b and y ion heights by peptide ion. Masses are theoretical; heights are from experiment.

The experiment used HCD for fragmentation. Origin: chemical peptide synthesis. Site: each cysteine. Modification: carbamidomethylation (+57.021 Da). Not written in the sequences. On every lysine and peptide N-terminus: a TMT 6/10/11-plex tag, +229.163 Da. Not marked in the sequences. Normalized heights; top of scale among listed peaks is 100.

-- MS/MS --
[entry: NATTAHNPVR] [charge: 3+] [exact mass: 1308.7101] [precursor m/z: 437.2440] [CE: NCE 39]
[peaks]
175.119;80 [y1]
274.187;12 [y2]
311.675;20 [y5(2+)]
344.213;46 [b1]
371.240;100 [y3]
413.224;14 [b6(2+)]
415.250;59 [b2]
470.246;10 [b7(2+)]
485.283;93 [y4]
516.298;65 [b3]
617.346;76 [b4]
622.342;49 [y5]
688.383;75 [b5]
693.379;13 [y6]
794.427;14 [y7]

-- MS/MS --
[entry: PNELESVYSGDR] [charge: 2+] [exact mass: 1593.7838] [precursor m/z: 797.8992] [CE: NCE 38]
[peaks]
175.119;100 [y1]
290.146;4 [y2]
327.223;1 [b1]
347.167;8 [y3]
392.185;2 [y7(2+)]
434.199;11 [y4]
441.266;13 [b2]
570.308;44 [b3]
597.263;12 [y5]
683.393;21 [b4]
696.331;6 [y6]
783.363;35 [y7]
812.435;34 [b5]
899.467;37 [b6]
912.406;12 [y8]
998.536;21 [b7]
1025.490;21 [y9]
1154.532;5 [y10]
1161.599;9 [b8]
1248.631;2 [b9]
1268.575;7 [y11]
1305.652;1 [b10]
1420.679;18 [b11]

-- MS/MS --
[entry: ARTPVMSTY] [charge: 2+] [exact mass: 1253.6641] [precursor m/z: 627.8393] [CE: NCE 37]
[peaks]
182.081;100 [y1]
283.129;80 [y2]
301.207;11 [b1]
328.208;5 [b4(2+)]
370.161;7 [y3]
377.742;66 [b5(2+)]
443.263;89 [b6(2+)]
457.308;25 [b2]
486.779;89 [b7(2+)]
501.201;5 [y4]
537.302;62 [b8(2+)]
558.356;9 [b3]
655.409;7 [b4]
697.323;14 [y6]
754.477;62 [b5]
798.370;4 [y7]
885.518;50 [b6]
972.550;27 [b7]
1073.598;7 [b8]

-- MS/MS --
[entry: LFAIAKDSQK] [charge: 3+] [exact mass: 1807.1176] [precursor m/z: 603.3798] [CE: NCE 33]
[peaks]
343.254;56 [b1]
376.276;40 [y1]
490.323;58 [b2]
504.334;7 [y2]
532.329;12 [y5(2+)]
551.873;19 [b6(2+)]
561.360;22 [b3]
567.848;36 [y6(2+)]
591.366;61 [y3]
609.387;100 [b7(2+)]
624.390;31 [y7(2+)]
652.903;11 [b8(2+)]
659.908;36 [y8(2+)]
674.444;15 [b4]
706.393;11 [y4]
716.932;11 [b9(2+)]
733.443;78 [y9(2+)]
745.481;4 [b5]
1063.651;3 [y5]

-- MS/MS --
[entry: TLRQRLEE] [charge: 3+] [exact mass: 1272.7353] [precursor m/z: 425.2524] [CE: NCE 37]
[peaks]
148.060;82 [y1]
277.103;8 [y2]
300.705;59 [b3(2+)]
331.218;100 [b1]
364.734;18 [b4(2+)]
390.187;5 [y3]
415.728;5 [y6(2+)]
442.785;10 [b5(2+)]
444.302;41 [b2]
472.270;21 [y7(2+)]
546.288;18 [y4]
600.403;8 [b3]
674.347;31 [y5]
728.462;8 [b4]

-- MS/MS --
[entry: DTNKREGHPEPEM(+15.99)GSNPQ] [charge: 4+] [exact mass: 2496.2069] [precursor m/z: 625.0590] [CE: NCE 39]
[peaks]
147.076;22 [y1]
244.129;100 [y2]
345.197;15 [b1]
358.172;3 [y3]
466.261;22 [b8(3+)]
498.612;10 [b9(3+)]
537.327;2 [b5(2+)]
541.627;90 [b10(3+)]
573.977;15 [b11(3+)]
601.848;5 [b6(2+)]
616.992;73 [b12(3+)]
630.359;8 [b7(2+)]
666.003;13 [b13(3+)]
685.011;15 [b14(3+)]
698.888;48 [b8(2+)]
714.021;6 [b15(3+)]
752.036;24 [b16(3+)]
811.936;55 [b10(2+)]
924.984;10 [b12(2+)]

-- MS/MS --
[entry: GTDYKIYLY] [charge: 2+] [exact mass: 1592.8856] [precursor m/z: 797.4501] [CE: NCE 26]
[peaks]
287.192;2 [b1]
295.165;2 [y2]
388.239;2 [b2]
503.266;38 [b3]
512.297;9 [b5(2+)]
568.839;27 [b6(2+)]
650.371;69 [b7(2+)]
666.330;3 [b4]
706.913;100 [b8(2+)]
928.570;4 [y5]
1023.588;2 [b5]
1091.634;36 [y6]
1136.672;2 [b6]
1206.661;4 [y7]

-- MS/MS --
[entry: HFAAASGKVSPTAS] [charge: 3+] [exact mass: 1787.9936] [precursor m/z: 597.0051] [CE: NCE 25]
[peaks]
106.050;1 [y1]
177.087;4 [y2]
293.171;4 [b3(2+)]
328.690;11 [b4(2+)]
364.208;11 [b5(2+)]
375.187;38 [y4]
407.724;6 [b6(2+)]
436.235;3 [b7(2+)]
462.219;12 [y5]
514.298;3 [b2]
585.335;5 [b3]
614.864;19 [b8(2+)]
656.372;5 [b4]
664.398;48 [b9(2+)]
707.914;100 [b10(2+)]
727.409;5 [b5]
806.964;10 [b12(2+)]
842.483;2 [b13(2+)]
975.567;3 [y8]
1062.599;2 [y9]

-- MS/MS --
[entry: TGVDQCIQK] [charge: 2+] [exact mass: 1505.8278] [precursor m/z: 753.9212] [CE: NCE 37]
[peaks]
331.218;24 [b1]
376.276;48 [y1]
388.239;24 [b2]
487.308;32 [b3]
504.334;48 [y2]
602.335;100 [b4]
617.418;20 [y3]
730.393;21 [b5]
777.449;23 [y4]
890.424;35 [b6]
905.508;46 [y5]
1003.508;23 [b7]
1020.535;27 [y6]
1119.603;5 [y7]
1131.567;19 [b8]
1176.624;20 [y8]